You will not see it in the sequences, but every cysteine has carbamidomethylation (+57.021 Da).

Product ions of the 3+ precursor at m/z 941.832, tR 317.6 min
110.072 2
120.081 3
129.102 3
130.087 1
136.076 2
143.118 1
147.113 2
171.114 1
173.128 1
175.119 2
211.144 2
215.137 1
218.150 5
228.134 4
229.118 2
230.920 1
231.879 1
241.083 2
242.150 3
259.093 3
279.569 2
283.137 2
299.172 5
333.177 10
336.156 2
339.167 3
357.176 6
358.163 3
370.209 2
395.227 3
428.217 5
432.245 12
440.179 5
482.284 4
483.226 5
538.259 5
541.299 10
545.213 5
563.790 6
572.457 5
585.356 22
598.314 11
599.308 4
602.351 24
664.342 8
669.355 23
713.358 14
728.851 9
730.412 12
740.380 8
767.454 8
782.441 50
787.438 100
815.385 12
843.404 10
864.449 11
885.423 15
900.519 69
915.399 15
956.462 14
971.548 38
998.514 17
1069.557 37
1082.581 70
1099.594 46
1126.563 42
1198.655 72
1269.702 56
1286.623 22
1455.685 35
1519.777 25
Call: AIGDALQLSEAGAEEVAVQAIGQGIVDAK
Confidence in the match: confident
Other possibilities: n/a
Mods: none
Calculated mass: 2822.4662 Da
Intensity explained: 74%
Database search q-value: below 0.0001
Source protein: Eukaryotic translation initiation factor 3 subunit M (BN1205_006590, B9PQ71)
Position in protein: 352-380
Precursor neutral mass: 2822.474 Da
Peaks accounted for: y(1)+ (147.113), y(2)+ (218.150), y(3)+ (333.177), y(4)+ (432.245), y(6)+ (602.351), y(7)+ (730.412), y(8)+ (787.438), y(9)+ (900.519), y(10)+ (971.548), y(11)+ (1099.594), y(12)+ (1198.655), y(13)+ (1269.702), b(3)+ (242.150), b(4)+ (357.176), b(5)+ (428.217), b(6)+ (541.299), b(7)+ (669.355), b(8)+ (782.441), b(10)+ (998.514), b(11)+ (1069.557), b(12)+ (1126.563), b(15)+ (1455.685), y(1)-H2O+ (129.102), y(1)-NH3+ (130.087), y(11)-NH3+ (1082.581), b(4)-H2O+ (339.167), int. IG-CO (143.118), int. IG (171.114), int. VQ (228.134), int. EV (229.118), int. EE-H2O (241.083), int. EE (259.093), int. AVQ (299.172), int. EEV (358.163), int. AVQA (370.209)

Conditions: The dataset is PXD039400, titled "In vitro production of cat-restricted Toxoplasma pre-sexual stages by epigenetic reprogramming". The study covers Homo sapiens and Toxoplasma gondii RH. Sample details: strain: RH AP2XII-1 mAID / AP2XI-2 mAID; material: infected human foreskin fibroblast cells; genotype: AP2XII-1 and AP2XI-2 conditional double knockdown (auxin-inducible degron); treatment: indole-3-acetic acid (AP2 depletion); time: 48 h; medium: DMEM with 10% fetal bovine serum. Proteins were digested with trypsin. MS used: Q Exactive HF.